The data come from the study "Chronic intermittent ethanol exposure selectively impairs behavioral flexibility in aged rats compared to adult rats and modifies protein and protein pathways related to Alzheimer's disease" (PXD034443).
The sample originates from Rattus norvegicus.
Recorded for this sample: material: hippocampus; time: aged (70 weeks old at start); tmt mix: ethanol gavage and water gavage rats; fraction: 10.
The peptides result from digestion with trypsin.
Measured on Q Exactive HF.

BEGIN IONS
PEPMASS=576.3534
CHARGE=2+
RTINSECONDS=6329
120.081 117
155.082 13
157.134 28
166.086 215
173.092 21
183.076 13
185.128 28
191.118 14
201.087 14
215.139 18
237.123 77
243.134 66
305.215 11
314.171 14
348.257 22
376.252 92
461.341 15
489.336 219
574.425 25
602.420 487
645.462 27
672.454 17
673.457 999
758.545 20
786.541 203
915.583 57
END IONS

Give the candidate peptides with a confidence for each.
[TMTpro]-ALLALEAF
Reliability: almost certain
Alternatives: n/a

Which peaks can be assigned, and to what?
673.46 -> b4+, 602.42 -> b3+, 489.34 -> b2+, 166.09 -> y1+, 786.54 -> b5+, 120.08 -> imm. F, 376.25 -> b1+, 237.12 -> y2+, 243.13 -> LE internal, 915.58 -> b6+, 157.13 -> LA-CO internal, 185.13 -> LA internal, 645.46 -> a4+, 574.43 -> a3+, 348.26 -> a1+, 173.09 -> EA-CO internal, 758.55 -> a5+, 215.14 -> LE-CO internal, 461.34 -> a2+, 201.09 -> EA internal, 314.17 -> ALE internal, 183.08 -> EA-H2O internal, 305.22 -> whole tag

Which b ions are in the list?
b1, b2, b3, b4, b5 and b6.

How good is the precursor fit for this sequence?
By calculation the m/z is 576.3534, which means an error of 0.0 ppm.